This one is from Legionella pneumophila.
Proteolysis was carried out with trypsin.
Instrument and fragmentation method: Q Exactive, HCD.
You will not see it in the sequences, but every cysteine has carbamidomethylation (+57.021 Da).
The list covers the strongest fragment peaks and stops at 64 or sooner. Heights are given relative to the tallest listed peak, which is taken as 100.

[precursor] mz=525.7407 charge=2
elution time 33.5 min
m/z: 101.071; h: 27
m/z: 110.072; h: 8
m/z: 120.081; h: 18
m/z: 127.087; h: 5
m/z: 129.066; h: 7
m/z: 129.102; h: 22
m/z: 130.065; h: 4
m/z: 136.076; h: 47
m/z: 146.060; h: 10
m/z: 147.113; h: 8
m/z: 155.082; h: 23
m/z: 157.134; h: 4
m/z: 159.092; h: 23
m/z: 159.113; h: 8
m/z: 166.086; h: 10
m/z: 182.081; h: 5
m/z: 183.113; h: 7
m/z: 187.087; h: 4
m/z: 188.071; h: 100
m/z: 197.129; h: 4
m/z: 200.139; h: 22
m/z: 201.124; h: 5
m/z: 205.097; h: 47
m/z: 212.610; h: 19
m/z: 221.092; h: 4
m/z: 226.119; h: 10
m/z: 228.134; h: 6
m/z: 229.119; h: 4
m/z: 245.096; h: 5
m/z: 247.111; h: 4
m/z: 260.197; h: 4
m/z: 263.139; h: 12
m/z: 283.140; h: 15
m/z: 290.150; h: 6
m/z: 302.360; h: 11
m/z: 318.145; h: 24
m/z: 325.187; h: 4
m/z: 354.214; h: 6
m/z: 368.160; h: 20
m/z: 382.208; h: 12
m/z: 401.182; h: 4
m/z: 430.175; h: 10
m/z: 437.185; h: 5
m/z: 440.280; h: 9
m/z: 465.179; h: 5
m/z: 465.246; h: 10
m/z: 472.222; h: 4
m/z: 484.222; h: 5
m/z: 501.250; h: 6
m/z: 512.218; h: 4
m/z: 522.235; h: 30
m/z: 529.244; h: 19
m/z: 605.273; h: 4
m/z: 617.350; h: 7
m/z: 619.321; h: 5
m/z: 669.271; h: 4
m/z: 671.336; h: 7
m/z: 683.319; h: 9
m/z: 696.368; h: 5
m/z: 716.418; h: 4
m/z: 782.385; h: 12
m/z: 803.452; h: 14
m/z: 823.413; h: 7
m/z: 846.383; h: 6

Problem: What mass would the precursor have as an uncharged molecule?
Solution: Multiplying (m/z − 1.00728) by 2 gives a neutral mass of 1049.467 Da.

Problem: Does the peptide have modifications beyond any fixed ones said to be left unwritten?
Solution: Yes, this peptide carries oxidation on M5.

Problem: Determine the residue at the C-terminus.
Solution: Tryptophan (W)

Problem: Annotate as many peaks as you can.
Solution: 205.097 [y1 +W], 368.160 [y2 +Y], 522.235 [y4 +PG], 669.271 [y5 +M[Oxidation]], 155.082 [b2 +GP], 283.140 [b3 +Q], 382.208 [b4 +V], 529.244 [b5 +M[Oxidation]], 683.319 [b7 +PG], 846.383 [b8 +Y], 187.087 [y1-18], 605.273 [y5-64], 465.246 [b5-64], 512.218 [b5-17], 619.321 [b7-64], 782.385 [b8-64], 127.087 [a2], 354.214 [a4], 501.250 [a5], 318.145 [int(PGY)], 325.187 [int(PQV)], 401.182 [int(VM[Oxidation]PG)], 465.179 [int(M[Oxidation]PGY)], 472.222 [int(PQVM[Oxidation])], 101.071 [immonium Q], 136.076 [immonium Y], 159.092 [immonium W]

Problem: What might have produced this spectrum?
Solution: GPQVM[Oxidation]PGYW
Estimated confidence: almost certain

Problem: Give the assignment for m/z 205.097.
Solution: The ion y1 accounts for m/z 205.097: the last residue (W), charge 1+.